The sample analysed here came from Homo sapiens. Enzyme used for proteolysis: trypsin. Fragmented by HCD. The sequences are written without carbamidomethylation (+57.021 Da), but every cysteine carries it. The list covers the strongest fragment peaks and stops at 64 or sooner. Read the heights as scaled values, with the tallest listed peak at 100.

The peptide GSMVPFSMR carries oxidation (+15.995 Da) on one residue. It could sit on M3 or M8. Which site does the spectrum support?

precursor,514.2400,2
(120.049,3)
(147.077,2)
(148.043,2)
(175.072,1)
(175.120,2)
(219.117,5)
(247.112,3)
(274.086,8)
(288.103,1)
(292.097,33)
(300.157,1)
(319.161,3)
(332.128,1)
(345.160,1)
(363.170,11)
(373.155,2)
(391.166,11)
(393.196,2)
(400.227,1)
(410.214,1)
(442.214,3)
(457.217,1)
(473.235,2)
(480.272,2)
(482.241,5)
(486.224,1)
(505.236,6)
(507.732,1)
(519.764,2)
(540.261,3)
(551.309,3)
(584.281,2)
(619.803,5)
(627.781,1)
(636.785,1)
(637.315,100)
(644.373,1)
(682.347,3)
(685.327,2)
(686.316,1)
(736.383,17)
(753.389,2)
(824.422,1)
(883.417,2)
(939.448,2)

The position is M3, as in GSM(+15.99)VPFSMR. ion(s): b3 at 292.097, y5 at 637.315 and y6 at 736.383 | fits: M3 | does not fit: M8.

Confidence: 99%
Annotated peaks: 175.12 y1, 219.12 internal-M(+15.99)V-CO, 247.11 internal-M(+15.99)V, 274.09 b3-H2O, 292.10 b3, 319.16 y5²⁺, 363.17 a4, 373.16 b4-H2O, 391.17 b4, 393.20 y3, 410.21 y7-CH4SO²⁺, 442.21 y7²⁺, 482.24 p-CH4SO²⁺, 505.24 p-H2O²⁺, 540.26 y4, 637.32 y5, 736.38 y6, 883.42 y7